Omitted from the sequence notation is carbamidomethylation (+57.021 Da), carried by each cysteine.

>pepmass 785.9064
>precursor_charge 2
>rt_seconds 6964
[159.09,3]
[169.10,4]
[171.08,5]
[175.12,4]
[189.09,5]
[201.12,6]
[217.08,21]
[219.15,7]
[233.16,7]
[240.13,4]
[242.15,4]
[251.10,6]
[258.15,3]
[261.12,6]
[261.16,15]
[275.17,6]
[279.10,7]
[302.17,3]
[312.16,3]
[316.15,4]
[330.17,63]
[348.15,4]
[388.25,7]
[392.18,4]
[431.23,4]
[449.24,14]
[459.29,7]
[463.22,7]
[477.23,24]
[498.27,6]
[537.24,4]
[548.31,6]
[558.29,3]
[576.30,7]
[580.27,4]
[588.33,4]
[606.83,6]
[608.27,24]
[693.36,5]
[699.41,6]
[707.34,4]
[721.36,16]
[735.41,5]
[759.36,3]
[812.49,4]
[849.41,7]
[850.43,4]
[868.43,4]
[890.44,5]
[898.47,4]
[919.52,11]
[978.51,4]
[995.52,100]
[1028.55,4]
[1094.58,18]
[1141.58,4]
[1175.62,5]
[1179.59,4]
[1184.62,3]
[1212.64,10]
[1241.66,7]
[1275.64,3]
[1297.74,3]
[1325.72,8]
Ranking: {"TDLFVPYFEAIQK": "99%"}
PTMs: none | Monoisotopic mass: 1569.8079 Da | Error: -6.1 ppm | Cleavages seen: 10 of 12 | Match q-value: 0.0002 | Protein: Alanine--tRNA ligase (Aars1, G3IG23) | Position in protein: 260-272 | Neutral mass: 1569.798 Da | Order not fixed by the main ion series: T1-D2, Q12-K13
Annotation: y8 995.52; b3 330.17; PYFEA internal 608.27; b4 477.23; b2 217.08; y9 1094.58; PYFEAI internal 721.36; LF internal 261.16; a4 449.24; y10 1241.66; b5 576.30; LF-CO internal 233.16; y3 388.25; y4 459.29; y2 275.17; PY internal 261.12; a5 548.31; y8^2 498.27; y6 735.41; a2 189.09; y5 588.33; PYFE internal 537.24; y7 898.47; y8-NH3 978.51; IQ internal 242.15; a3 302.17; b5-H2O 558.29; b3-H2O 312.16; y2-NH3 258.15

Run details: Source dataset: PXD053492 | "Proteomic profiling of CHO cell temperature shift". Species sampled: Cricetulus griseus. The sample: strain: CHO-K1 (monoclonal antibody producing); material: cells; medium: SFM-II; treatment: 37 °C (no shift). Cleaved with trypsin. The peptide ions were fragmented by HCD; the mass spectrometer was Orbitrap Eclipse.